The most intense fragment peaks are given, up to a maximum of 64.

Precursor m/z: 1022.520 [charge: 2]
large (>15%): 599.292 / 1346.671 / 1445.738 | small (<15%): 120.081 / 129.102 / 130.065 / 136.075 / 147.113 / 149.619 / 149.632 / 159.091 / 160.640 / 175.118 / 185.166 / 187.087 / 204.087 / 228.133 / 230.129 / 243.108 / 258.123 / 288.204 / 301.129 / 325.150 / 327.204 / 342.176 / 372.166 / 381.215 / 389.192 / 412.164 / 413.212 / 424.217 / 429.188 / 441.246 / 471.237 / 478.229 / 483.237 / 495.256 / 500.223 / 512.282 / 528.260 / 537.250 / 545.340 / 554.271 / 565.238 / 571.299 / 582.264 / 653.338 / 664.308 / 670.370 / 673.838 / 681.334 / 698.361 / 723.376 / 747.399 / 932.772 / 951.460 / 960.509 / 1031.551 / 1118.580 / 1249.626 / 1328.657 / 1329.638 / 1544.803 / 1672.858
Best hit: AWNQVVPMSANVSDGSILR, probability 99%
Modifications: none
Formula: C88H142N26O28S
Monoisotopic mass: 2043.0208 Da
Bonds covered: 13 of 18
Residues whose order the peaks leave open: A1-W2, N11-V12, S13-D14, G15-I17
Labelled peaks: 159.091 = imm W; 175.118 = y1; 228.133 = int(QV); 230.129 = a2; 243.108 = int(NQ); 258.123 = b2; 288.204 = y2; 301.129 = int(WN); 327.204 = int(QVV); 342.176 = int(NQV); 372.166 = b3; 429.188 = int(WNQ); 441.246 = int(NQVV); 500.223 = b4; 545.340 = y5; 571.299 = a5; 582.264 = b5-NH3; 599.292 = b5; 670.370 = a6; 673.838 = y13 2+; 681.334 = b6-NH3; 698.361 = b6; 723.376 = y14 2+; 747.399 = y7; 960.509 = y9; 1031.551 = y10; 1118.580 = y11; 1249.626 = y12; 1328.657 = y13-H2O; 1329.638 = y13-NH3; 1346.671 = y13; 1445.738 = y14; 1544.803 = y15; 1672.858 = y16

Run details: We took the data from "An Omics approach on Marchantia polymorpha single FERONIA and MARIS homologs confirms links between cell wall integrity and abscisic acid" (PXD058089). The sample originates from Marchantia polymorpha. Conditions of this sample: run type: fraction series; material: thallus with rhizoids; pooled conditions: Tak-1, Tak-2, Mpfer-1, Mpmri-1; extract: strong cation exchange fractionation; fraction: SCX fraction 8. Proteins were cut into peptides with trypsin. The instrument was Q Exactive Plus, and the fragmentation method was HCD.